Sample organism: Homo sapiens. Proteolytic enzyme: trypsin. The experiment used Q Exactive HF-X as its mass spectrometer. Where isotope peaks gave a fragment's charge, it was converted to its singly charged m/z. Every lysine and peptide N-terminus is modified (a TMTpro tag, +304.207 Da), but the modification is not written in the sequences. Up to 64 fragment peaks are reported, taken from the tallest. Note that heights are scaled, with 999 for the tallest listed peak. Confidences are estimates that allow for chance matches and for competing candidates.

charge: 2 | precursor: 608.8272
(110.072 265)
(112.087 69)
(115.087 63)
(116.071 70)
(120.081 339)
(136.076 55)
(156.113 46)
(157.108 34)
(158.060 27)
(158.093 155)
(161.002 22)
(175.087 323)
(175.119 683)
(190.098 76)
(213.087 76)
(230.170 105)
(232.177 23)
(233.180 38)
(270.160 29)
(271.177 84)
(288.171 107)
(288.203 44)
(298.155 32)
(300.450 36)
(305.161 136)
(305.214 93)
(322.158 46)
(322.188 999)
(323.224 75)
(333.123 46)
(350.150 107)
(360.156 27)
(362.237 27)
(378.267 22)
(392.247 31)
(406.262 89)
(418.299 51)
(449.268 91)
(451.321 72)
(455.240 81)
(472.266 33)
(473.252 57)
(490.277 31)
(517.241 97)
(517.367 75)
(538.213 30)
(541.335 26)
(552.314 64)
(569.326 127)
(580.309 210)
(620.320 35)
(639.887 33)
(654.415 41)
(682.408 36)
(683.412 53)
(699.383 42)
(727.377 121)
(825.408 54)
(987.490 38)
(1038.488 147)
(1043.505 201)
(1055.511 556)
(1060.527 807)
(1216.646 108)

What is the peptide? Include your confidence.
SGMFW(ox)LR
Posterior probability: 0.90

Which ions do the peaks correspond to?
112.087 -> immonium R-NH3, 120.081 -> immonium F, 157.108 -> y1-H2O, 158.093 -> y1-NH3, 175.119 -> y1, 271.177 -> y2-NH3, 288.203 -> y2, 305.214 -> tag ion, 392.247 -> b1, 449.268 -> b2, 472.266 -> y3-H2O, 473.252 -> y3-NH3, 490.277 -> y3, 538.213 -> internal GMFW(ox), 552.314 -> a3, 580.309 -> b3, 620.320 -> y4-NH3, 699.383 -> a4, 727.377 -> b4, 825.408 -> y6, 1216.646 -> parent

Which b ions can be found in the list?
b1, b2, b3 and b4.

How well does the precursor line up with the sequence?
m/z calculated: 608.8270. Resulting error: +0.3 ppm.